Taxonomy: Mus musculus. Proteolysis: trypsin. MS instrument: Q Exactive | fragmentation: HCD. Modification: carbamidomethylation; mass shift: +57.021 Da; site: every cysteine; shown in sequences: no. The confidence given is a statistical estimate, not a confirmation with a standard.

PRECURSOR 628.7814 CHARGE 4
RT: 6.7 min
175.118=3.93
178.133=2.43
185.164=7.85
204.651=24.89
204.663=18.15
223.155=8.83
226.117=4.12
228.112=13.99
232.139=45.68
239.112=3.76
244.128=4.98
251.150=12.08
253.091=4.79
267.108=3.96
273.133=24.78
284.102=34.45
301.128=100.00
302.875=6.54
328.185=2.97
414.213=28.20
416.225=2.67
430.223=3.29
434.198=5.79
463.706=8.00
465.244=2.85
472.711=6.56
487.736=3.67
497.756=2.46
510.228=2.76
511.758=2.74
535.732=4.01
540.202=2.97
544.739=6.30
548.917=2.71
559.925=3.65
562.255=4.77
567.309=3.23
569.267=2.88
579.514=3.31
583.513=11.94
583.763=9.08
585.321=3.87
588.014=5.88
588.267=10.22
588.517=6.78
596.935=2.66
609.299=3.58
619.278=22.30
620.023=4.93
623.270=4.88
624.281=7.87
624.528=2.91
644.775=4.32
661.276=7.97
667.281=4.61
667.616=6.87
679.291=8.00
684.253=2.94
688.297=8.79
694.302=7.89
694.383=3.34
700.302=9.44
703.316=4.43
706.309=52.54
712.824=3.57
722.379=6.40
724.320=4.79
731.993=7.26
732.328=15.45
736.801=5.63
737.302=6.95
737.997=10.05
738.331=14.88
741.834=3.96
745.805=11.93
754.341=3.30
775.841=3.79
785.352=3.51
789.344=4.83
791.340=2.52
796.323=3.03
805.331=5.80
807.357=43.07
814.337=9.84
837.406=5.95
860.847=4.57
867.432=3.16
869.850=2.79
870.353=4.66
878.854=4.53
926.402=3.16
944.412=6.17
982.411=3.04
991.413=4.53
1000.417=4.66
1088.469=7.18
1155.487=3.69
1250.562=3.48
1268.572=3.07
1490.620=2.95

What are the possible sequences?
1. YHLVDKEHDSAEGSHTSGQSN[+0.9840]GR - 0.99

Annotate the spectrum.
175.118 is y1, 223.155 is int(HL-CO), 232.139 is y2, 239.112 is int(HT), 244.128 is int(DK), 251.150 is int(HL), 253.091 is int(HD), 267.108 is int(EH), 273.133 is a2, 301.128 is b2, 328.185 is int(LVD), 414.213 is b3, 434.198 is y4, 463.706 is y9-H2O^2, 465.244 is int(HLVD), 472.711 is y9^2, 510.228 is int(DKEH), 511.758 is b8^2, 535.732 is y11-H2O^2, 544.739 is y11^2, 562.255 is y5, 569.267 is b9^2, 588.014 is y22^4, 588.267 is y22^4 iso1, 588.517 is y22^4 iso2, 619.278 is y6, 624.281 is prec-H2O^4, 624.528 is prec-NH3^4, 644.775 is y13^2, 667.281 is y19^3, 667.616 is y19^3 iso1, 679.291 is y14-H2O^2, 688.297 is y14^2, 700.302 is y20^3, 706.309 is y7, 712.824 is b12^2, 732.328 is b13-H2O^2, 736.801 is y15-H2O^2, 737.302 is y15-H2O^2 iso1, 737.997 is y21^3, 738.331 is y21^3 iso1, 745.805 is y15^2, 775.841 is b14-H2O^2, 789.344 is y8-H2O, 805.331 is y16-H2O^2, 807.357 is y8, 814.337 is y16^2, 867.432 is b7-H2O, 869.850 is y17-H2O^2, 870.353 is y17-H2O^2 iso1, 878.854 is y17^2, 926.402 is y9-H2O, 944.412 is y9, 991.413 is y19-H2O^2, 1000.417 is y19^2, 1088.469 is y11